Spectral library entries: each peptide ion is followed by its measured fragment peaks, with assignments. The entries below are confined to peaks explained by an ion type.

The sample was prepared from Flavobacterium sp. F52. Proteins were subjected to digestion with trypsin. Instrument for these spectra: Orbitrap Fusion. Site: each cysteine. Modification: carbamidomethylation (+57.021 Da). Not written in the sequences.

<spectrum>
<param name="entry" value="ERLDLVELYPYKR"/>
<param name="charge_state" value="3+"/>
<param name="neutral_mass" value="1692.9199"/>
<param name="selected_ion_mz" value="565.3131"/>
<productMz>282.1686 303.2122 363.6992 428.2296 466.2763 476.2603 484.7565 514.2610 546.3035 559.6421 563.3275 599.3486 627.3434 726.3964 827.4623 839.4769 855.4539 940.5398 950.5071 968.5330</productMz>
<rel>44 26 25 56 83 20 22 192 50 37 1000 19 401 575 25 147 445 66 17 262</rel>
<ann>"y4(2+)" "y2" "y5(2+)" "b7(2+)" "y3" "b8-NH3(2+)" "y7(2+)" "b4" "y4-NH3" "p-NH3(3+)" "y4" "a5" "b5" "y5" "a7" "y6" "b7" "a8" "y7-H2O" "b8"</ann>
</spectrum>
Estimated confidence: 0.99